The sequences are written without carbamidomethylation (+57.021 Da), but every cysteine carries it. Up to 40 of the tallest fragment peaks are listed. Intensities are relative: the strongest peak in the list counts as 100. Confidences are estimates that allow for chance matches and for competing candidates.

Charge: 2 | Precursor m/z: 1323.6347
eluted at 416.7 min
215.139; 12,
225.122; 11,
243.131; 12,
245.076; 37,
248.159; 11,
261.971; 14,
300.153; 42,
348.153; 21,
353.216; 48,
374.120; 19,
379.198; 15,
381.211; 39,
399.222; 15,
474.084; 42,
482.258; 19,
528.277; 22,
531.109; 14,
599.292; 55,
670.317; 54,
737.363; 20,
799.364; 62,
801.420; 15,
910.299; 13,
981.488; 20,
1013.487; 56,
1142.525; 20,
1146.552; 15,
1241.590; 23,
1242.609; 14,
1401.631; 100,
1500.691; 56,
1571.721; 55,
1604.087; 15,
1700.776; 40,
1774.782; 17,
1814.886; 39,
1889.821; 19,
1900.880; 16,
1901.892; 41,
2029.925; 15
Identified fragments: 248.159 y2 | 379.198 y3 | 670.317 y6 | 799.364 y7 | 1013.487 y9 | 1142.525 y10 | 1241.590 y11 | 1401.631 y12 | 1500.691 y13 | 1571.721 y14 | 1700.776 y15 | 1900.880 y17 | 2029.925 y18 | 243.131 b2 | 300.153 b3 | 399.222 b4 | 1146.552 b11 | 225.122 b2-18 | 381.211 b4-18 | 528.277 b5-18 | 215.139 a2 | 348.153 int(FAE)
Possible sequences:
#1 ELGVFAESLEAVCVETIEAGYMTK	99%
Modifications: only the fixed ones; Formula: C116H184N26O40S2; Mass error: -2.1 ppm; Intensity explained: 61%; Backbone bonds with an ion: 16 of 23; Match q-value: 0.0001; Precursor neutral mass: 2645.255 Da; Order taken from the database: E1-L2, F5-A6, S8-L9, T16-I17, A19-Y21, T23-K24

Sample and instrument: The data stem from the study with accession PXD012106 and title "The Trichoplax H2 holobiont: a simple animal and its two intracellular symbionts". The sample material stems from Trichoplax sp. H2. FASP digestion of pooled Trichoplax (10 or 30 animals), 0.8-3 ug peptide, nanoLC 75 cm C18 column with 460 min gradient, Q Exactive Plus. Conditions of this sample: material: whole animals. Digested with trypsin. Fragmentation = HCD.